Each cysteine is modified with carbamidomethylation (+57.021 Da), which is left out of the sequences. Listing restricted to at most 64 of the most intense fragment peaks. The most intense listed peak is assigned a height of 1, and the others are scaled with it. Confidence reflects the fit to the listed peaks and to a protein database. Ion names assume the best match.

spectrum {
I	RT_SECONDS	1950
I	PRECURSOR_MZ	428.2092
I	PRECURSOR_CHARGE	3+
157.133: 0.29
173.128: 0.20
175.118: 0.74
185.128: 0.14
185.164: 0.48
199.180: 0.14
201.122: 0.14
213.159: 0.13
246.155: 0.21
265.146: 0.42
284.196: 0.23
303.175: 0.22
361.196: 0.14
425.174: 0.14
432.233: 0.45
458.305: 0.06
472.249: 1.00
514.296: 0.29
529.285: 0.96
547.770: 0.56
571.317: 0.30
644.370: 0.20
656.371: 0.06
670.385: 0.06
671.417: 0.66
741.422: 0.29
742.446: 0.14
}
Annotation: [(175.118, "y(1)"), (361.196, "y(2)"), (432.233, "y(3)"), (529.285, "y(4)"), (265.146, "y(4)++"), (425.174, "b(4)")]
Leading candidate: DTHALSEPAWR
Reliability: high
Elemental formula: C56H83N17O18; Matched intensity: 33%; Residues the ladder does not order: D1-A4, L5-E7

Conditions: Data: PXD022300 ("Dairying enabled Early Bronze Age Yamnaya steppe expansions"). Sample details: organism: Homo sapiens; material: dental calculus (ancient). Proteolysis was carried out with trypsin. Run on Q Exactive HF.